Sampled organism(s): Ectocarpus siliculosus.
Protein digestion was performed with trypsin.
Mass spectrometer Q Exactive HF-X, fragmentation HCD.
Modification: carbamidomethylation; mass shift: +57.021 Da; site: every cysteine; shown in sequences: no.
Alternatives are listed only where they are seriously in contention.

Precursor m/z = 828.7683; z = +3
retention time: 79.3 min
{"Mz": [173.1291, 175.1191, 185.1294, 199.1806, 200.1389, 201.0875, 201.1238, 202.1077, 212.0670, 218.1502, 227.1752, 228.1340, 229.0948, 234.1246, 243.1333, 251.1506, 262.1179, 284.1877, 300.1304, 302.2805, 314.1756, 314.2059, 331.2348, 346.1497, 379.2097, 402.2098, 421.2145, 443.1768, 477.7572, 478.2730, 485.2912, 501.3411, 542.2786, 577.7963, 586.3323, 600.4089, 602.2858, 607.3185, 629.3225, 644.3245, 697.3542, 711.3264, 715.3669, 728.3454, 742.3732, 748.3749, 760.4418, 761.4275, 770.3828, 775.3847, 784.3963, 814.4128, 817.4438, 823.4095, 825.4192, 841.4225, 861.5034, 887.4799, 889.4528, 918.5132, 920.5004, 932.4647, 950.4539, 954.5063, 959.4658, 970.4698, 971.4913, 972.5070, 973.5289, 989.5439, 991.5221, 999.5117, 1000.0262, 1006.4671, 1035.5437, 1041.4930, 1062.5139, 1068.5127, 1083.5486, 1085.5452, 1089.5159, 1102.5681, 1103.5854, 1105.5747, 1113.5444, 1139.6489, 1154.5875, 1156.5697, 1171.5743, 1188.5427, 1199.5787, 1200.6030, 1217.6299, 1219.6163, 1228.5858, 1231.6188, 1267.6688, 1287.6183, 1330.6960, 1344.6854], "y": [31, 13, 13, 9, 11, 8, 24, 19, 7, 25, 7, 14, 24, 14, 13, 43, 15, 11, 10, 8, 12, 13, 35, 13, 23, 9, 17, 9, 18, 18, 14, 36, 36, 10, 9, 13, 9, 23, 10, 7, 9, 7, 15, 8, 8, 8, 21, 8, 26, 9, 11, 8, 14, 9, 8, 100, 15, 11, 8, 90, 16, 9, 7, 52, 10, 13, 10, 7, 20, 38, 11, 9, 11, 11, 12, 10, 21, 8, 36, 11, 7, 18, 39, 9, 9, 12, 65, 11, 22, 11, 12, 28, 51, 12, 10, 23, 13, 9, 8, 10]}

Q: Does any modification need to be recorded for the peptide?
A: No reportable modification.

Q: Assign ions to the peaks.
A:
- 218.1502: y2 +AK
- 331.2348: y3 +L
- 501.3411: y5 +GI
- 600.4089: y6 +V
- 760.4418: y7 +C
- 918.5132: y9 +GT
- 989.5439: y10 +A
- 1103.5854: y11 +N
- 1217.6299: y12 +N
- 251.1506: b2 +LH
- 379.2097: b3 +Q
- 478.2730: b4 +V
- 607.3185: b5 +E
- 770.3828: b6 +Y
- 841.4225: b7 +A
- 421.2145: b7++
- 954.5063: b8 +I
- 477.7572: b8++
- 1083.5486: b9 +E
- 542.2786: b9++
- 1154.5875: b10 +A
- 577.7963: b10++
- 1267.6688: b11 +I
- 748.3749: b13++ +NN
- 200.1389: y2-H2O
- 201.1238: y2-NH3
- 314.2059: y3-NH3
- 1200.6030: y12-NH3
- 823.4095: b7-H2O
- 775.3847: b14-NH3++
- 185.1294: int AI
- 199.1806: int IL-CO
- 201.0875: int EA
- 227.1752: int IL
- 228.1340: int QV
- 229.0948: int NN
- 243.1333: int IE
- 300.1304: int NNA

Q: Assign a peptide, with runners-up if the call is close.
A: LHQVEYAIEAINNAGTCVGILAK
Conf.: 99%

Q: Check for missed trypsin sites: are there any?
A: It has none.

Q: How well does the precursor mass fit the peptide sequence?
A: m/z (calc) = 828.7687; error = -0.5 ppm.